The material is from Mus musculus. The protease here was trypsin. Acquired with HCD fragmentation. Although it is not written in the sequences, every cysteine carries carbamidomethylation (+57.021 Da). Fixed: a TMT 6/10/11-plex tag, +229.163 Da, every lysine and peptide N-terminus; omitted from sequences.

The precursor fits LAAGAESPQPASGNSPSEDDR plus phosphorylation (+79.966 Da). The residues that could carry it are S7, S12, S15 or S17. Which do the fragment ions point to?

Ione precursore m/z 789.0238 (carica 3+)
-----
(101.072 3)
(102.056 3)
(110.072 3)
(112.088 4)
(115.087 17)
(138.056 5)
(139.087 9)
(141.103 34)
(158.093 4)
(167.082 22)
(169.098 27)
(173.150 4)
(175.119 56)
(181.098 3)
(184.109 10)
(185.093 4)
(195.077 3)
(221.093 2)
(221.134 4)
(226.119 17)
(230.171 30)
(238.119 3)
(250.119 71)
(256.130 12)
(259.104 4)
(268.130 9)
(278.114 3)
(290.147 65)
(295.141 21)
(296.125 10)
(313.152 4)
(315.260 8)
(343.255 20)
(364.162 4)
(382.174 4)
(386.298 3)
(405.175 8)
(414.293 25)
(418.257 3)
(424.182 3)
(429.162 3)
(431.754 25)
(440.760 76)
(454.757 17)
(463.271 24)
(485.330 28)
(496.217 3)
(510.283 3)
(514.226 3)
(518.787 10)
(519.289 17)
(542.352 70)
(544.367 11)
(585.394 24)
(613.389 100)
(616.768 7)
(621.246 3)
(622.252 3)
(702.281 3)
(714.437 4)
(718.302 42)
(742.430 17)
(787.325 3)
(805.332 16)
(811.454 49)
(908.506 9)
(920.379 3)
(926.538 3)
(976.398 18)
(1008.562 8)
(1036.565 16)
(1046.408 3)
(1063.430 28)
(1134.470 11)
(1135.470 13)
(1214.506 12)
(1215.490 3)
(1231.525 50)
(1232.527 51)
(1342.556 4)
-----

The modified residue is S7: LAAGAES(ph)PQPASGNSPSEDDR. Compatible with y10 at 1063.430, y11 at 1134.470 and y12 at 1231.525: S7. Not compatible: S12. For y7 at 805.332, y10 at 1063.430 and y12 at 1231.525, S7 gives a match and placement on S15 gives none. Ion evidence (y6 at 718.302, y10 at 1063.430 and y12 at 1231.525) fits S7, not S17.

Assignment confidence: 0.99
Labelled peaks: immonium Q (101.072), immonium E (102.056), immonium R-NH3 (112.088), internal-PA-CO (141.103), y1-NH3 (158.093), internal-SP-H2O (167.082), internal-PA (169.098), y1 (175.119), internal-SP (185.093), internal-PQ (226.119), intact tag (230.171), internal-PAS-H2O (238.119), internal-PAS (256.130), internal-SGN (259.104), y2 (290.147), internal-PASG (313.152), a1 (315.260), b1 (343.255), a2 (386.298), y3 (405.175), b2 (414.293), internal-PSED (429.162), b3 (485.330), internal-PASGNS (514.226), b4 (542.352), a5 (585.394), b5 (613.389), y5 (621.246), a6 (714.437), y6 (718.302), b6 (742.430), y7-H2O (787.325), y7 (805.332), b7-H3PO4 (811.454), b8-H3PO4 (908.506), y9 (976.398), b9-H3PO4 (1036.565), y10-NH3 (1046.408), y10 (1063.430), y11 (1134.470), y11 13C (1135.470), y12-NH3 (1214.506), y12 (1231.525), y12 13C (1232.527), y13-NH3 (1342.556)